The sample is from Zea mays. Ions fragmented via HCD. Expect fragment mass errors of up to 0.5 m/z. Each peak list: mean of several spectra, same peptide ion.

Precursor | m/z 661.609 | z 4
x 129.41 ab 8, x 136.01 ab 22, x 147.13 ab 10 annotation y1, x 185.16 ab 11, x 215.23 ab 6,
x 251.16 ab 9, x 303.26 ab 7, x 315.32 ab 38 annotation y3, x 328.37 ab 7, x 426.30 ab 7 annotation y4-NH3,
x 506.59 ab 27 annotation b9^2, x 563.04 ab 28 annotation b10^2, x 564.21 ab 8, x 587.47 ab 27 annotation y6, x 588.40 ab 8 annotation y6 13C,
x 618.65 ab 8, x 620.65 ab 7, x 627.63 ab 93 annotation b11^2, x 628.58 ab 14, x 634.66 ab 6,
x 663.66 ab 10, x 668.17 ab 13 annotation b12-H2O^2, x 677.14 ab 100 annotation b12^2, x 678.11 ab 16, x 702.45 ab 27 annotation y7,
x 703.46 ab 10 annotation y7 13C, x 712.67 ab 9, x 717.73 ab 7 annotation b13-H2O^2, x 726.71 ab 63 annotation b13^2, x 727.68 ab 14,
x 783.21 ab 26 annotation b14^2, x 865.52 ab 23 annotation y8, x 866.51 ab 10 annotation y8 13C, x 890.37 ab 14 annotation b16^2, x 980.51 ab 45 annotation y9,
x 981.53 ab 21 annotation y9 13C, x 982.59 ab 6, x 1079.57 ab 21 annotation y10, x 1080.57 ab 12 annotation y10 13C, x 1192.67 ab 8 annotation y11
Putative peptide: RKLPSPGFQIEVVLVDYDGSQPAK (0.99)
Modified residues: none
Chemical formula: C120H191N31O36
Cleavages seen: 12 of 23